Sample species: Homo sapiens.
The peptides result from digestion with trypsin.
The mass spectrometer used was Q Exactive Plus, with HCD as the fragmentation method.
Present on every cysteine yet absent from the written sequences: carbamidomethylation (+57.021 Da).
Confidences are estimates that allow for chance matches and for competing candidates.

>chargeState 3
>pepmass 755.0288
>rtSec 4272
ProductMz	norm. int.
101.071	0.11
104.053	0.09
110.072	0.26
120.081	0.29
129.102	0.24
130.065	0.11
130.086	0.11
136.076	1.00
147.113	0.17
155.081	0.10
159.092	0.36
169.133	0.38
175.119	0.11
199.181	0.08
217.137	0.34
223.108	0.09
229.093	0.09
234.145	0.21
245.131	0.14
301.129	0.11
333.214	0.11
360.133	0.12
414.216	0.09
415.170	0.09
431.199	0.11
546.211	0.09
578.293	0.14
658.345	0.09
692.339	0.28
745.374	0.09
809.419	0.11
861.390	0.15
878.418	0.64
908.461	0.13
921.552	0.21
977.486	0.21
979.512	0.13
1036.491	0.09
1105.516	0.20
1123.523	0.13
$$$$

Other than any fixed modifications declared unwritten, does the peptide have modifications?
No, none.

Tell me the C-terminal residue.
K, that is, lysine.

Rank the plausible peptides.
* LMYIHSYQSYVWNNMVSK	99%

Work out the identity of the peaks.
y1 147.113 | y2 234.145 | y3 333.214 | y5 578.293 | y6 692.339 | y7 878.418 | y8 977.486 | b2 245.131 | b6 745.374 | b8 1036.491 | b9 1123.523 | y1-18 129.102 | y1-17 130.086 | y7-17 861.390 | y7-17(2+) 431.199 | b9-18 1105.516 | a2 217.137 | internal NN 229.093 | internal WN 301.129 | internal NNM 360.133 | internal YIH 414.216 | internal WNN 415.170 | internal WNNM 546.211 | immonium Q 101.071 | immonium M 104.053 | immonium H 110.072 | immonium Y 136.076 | immonium W 159.092

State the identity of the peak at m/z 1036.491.
The ion b8 accounts for m/z 1036.491: the first 8 residues (LMYIHSYQ), charge 1+.

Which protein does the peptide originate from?
Pseudouridylate synthase 7 homolog (PUS7, Q96PZ0), residues 473 to 490.